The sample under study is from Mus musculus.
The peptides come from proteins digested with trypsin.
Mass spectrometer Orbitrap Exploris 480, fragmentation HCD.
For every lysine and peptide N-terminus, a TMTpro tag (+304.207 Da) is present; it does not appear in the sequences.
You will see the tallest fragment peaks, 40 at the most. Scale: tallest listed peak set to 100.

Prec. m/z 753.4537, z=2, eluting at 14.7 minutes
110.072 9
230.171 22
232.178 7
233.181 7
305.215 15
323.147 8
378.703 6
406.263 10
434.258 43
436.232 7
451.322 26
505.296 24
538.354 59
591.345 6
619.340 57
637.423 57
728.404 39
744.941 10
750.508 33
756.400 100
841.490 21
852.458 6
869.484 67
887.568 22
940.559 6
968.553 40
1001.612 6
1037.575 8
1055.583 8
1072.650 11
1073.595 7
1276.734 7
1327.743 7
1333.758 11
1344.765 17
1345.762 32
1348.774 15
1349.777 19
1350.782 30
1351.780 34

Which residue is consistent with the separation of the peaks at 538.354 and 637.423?
Measured gap 99.069 versus residue mass 99.068: a match to valine (V).

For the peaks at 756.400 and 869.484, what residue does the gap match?
With a residue mass of 113.084, leucine or isoleucine (L/I) matches the gap of 113.084.

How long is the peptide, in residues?
The peptide has 8 residues.

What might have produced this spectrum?
1) EANHLVSK - secure, 99%

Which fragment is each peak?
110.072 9 immonium H
230.171 22 unknown
232.178 7 unknown
233.181 7 unknown
305.215 15 intact tag
323.147 8 ANH internal
378.703 6 b4^2
406.263 10 a1
434.258 43 b1
436.232 7 ANHL internal
451.322 26 y1
505.296 24 b2
538.354 59 y2
591.345 6 a3
619.340 57 b3
637.423 57 y3
728.404 39 a4
744.941 10 precursor-17^2
750.508 33 y4
756.400 100 b4
841.490 21 a5
852.458 6 b5-17
869.484 67 b5
887.568 22 y5
940.559 6 a6
968.553 40 b6
1001.612 6 y6
1037.575 8 b7-18
1055.583 8 b7
1072.650 11 y7
1073.595 7 unknown
1276.734 7 unknown
1327.743 7 unknown
1333.758 11 unknown
1344.765 17 unknown
1345.762 32 unknown
1348.774 15 unknown
1349.777 19 unknown
1350.782 30 unknown
1351.780 34 unknown

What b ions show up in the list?
b1, b2, b3, b4, b5, b6 and b7.

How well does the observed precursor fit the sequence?
Calculation gives m/z 753.4502, hence an error of +4.6 ppm.